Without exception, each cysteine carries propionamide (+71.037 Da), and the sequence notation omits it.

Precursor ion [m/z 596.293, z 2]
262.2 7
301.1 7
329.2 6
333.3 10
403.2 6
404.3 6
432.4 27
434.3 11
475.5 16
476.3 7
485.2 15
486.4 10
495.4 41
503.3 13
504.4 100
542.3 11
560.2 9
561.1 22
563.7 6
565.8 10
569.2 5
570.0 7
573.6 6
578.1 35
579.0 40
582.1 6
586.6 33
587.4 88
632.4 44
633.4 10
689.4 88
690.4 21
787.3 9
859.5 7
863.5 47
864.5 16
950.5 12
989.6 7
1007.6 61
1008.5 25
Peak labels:
  262.2 y_2
  333.3 y_3
  434.3 y_4
  632.4 y_6
  689.4 y_7
  863.5 y_8
  432.4 y_8^2+
  950.5 y_9
  1007.6 y_10
  504.4 y_10^2+
  561.1 y_11^2+
  329.2 b_4
  503.3 b_5
  560.2 b_6
  859.5 b_9
  485.2 b_5-H2O
  542.3 b_6-H2O
  587.4 parent-H2O^2+
  633.4 y_6 M+1
  690.4 y_7 M+1
  864.5 y_8 M+1
  1008.5 y_10 M+1
Assignment: AIGSCGPTTASR
How sure: almost certain, 99%
Monoisotopic mass: 1190.5714 Da
Matched intensity: 72%
Backbone bonds with an ion: 9 of 11
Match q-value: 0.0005
Stretches of unproven order: P7-T8, S11-R12

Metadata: Sample details: run type: fraction series; organism: Methanosaeta and Candidatus Velamenicoccus archaeovorus (enrichment culture); material: cells; medium: methanogenic medium with limonene as carbon source; extract: 10 000 S pellet (10kS cells); fraction: gel slice 10. Proteolytic enzyme: trypsin. MS/MS on LTQ Orbitrap Velos, fragmentation by CID. Fragment tolerance: 0.5 m/z.